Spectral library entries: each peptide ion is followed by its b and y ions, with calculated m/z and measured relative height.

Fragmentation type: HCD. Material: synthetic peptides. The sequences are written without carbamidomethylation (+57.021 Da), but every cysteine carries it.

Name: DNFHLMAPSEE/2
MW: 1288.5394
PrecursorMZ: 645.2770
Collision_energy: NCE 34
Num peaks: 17
148.060 100 y1
230.077 10 b2
277.103 15 y2
364.135 12 y3
377.146 3 b3
415.187 4 b7^2
461.188 65 y4
463.713 4 b8^2
514.204 82 b4
532.225 12 y5
627.289 92 b5
758.329 61 b6
829.366 85 b7
913.408 1 y8
926.419 2 b8
1013.451 5 b9
1142.494 2 b10

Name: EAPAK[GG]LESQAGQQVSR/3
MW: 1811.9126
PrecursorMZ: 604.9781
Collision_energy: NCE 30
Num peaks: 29
175.119 8 y1
201.087 14 b2
262.151 24 y2
298.140 1 b3
309.172 3 y5^2
337.683 4 y6^2
361.219 23 y3
373.201 5 y7^2
437.230 3 y8^2
470.740 5 b8^2
480.746 5 y9^2
489.278 41 y4
545.268 2 y10^2
601.810 2 y11^2
611.315 1 b5
617.337 22 y5
674.358 100 y6
722.879 11 y12^2
724.399 3 b6
745.395 76 y7
758.397 8 y13^2
806.924 52 y14^2
842.442 2 y15^2
853.441 1 b7
873.454 11 y8
940.473 3 b8
960.486 19 y9
1089.528 10 y10
1202.612 7 y11

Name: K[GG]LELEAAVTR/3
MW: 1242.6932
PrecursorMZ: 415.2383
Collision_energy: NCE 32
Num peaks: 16
175.119 26 y1
188.121 3 y3^2
223.640 3 y4^2
276.167 53 y2
356.229 16 b2
375.235 86 y3
446.272 90 y4
485.272 57 b3
517.309 100 y5
598.356 36 b4
646.352 29 y6
727.398 24 b5
759.436 13 y7
798.436 12 b6
869.473 3 b7
888.479 2 y8

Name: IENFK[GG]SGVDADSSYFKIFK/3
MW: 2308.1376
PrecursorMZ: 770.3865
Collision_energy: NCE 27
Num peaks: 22
147.113 40 y1
243.134 67 b2
294.181 27 y2
357.177 26 b3
504.245 26 b4
510.282 31 y8^2
603.314 32 y10^2
660.827 23 y11^2
738.872 26 y13^2
746.383 18 b5
782.388 69 y14^2
845.492 23 y6
903.457 42 y15^2
932.524 20 y7
976.991 35 y16^2
989.505 22 b8
1019.556 33 y8
1034.013 100 y17^2
1098.534 36 y18^2
1104.532 19 b9
1134.583 21 y9
1320.647 23 y11